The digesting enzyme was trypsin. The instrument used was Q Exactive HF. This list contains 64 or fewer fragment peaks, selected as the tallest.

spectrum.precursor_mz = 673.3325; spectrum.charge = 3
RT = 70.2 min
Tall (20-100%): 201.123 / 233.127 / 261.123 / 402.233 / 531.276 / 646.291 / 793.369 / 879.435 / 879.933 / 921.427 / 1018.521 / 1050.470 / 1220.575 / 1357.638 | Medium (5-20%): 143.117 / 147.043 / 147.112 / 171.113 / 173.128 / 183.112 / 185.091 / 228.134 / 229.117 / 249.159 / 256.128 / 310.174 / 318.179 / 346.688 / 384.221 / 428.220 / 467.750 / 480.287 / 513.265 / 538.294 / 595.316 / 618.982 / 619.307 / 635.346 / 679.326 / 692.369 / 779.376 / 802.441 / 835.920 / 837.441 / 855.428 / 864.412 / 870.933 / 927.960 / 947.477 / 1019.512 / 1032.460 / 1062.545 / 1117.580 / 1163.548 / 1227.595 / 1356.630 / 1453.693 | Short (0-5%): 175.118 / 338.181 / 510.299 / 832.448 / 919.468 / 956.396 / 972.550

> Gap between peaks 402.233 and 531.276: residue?
The residue mass of glutamate (E) is 129.043, which matches the gap of 129.043.

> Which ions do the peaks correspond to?
mz,ion
402.233,y4+
921.427,y9+
1220.575,y12+
1050.470,y10+
879.933,y17++ isotope
793.369,y7+
233.127,a2+
879.435,y17++
531.276,y5+
261.123,b2+
201.123,int SL
1357.638,y13+
679.326,y13++
927.960,y18++
513.265,y5-H2O+
147.112,y1+
864.412,y8+
428.220,b8++
1163.548,y11+
384.221,y4-H2O+
185.091,int PS
635.346,int PSLSIH
835.920,y16++
173.128,int SL-CO
1032.460,y10-H2O+
779.376,y15++
1453.693,y14-NH3+
183.112,int SL-H2O
143.117,int GI-CO
855.428,b8+
256.128,int PGT
171.113,int GI
338.181,int SIH

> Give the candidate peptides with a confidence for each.
YPSLSIHGIEGAFDEPGTK
Estimated probability: 99%

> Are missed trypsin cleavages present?
No site was missed.

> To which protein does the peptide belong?
Beta-Ala-His dipeptidase (CNDP1, Q96KN2), residues 344 to 362.

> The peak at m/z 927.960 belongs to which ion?
The annotation at m/z 927.960 is y18++, which stands for the last 18 residues (PSLSIHGIEGAFDEPGTK), charge 2+.

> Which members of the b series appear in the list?
b2 and b8.